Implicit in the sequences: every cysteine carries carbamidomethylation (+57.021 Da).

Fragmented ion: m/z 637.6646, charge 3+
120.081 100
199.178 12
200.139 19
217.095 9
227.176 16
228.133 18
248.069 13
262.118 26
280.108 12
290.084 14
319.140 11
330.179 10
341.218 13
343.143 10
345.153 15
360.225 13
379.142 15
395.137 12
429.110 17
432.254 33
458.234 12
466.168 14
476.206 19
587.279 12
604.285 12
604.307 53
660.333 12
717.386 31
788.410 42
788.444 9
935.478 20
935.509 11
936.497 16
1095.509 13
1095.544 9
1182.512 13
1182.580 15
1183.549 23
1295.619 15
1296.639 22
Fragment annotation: immonium F = 120.081; int(GFN) = 319.140; int(NLI) = 341.218; int(CFA) = 379.142; int(SCF) = 395.137; y3+ = 432.254; y5-NH3+ = 587.279; y5+ = 604.307; y6+ = 717.386; y8+ = 935.509; y9+ = 1095.509; y10+ = 1182.580; y11+ = 1295.619
What it could be:
* AGFNLILSCFAIGDREK (prob. 90%)
Mods: only the fixed ones
Precursor mass error: -0.0 ppm
Bonds covered: 7 of 16
Source protein: Intraflagellar transport protein 88 homolog (Ift88, Q61371)
Organism: Mus musculus
Precursor neutral mass: 1909.972 Da

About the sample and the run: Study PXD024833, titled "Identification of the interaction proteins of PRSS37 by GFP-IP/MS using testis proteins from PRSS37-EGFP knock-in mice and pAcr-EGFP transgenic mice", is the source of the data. Taxonomy: Mus musculus. The sample: material: testis; genotype: PRSS37-EGFP knock-in heterozygous; extract: anti-GFP immunoprecipitation. Proteins were subjected to digestion with trypsin. Instrument for these spectra: TripleTOF 5600.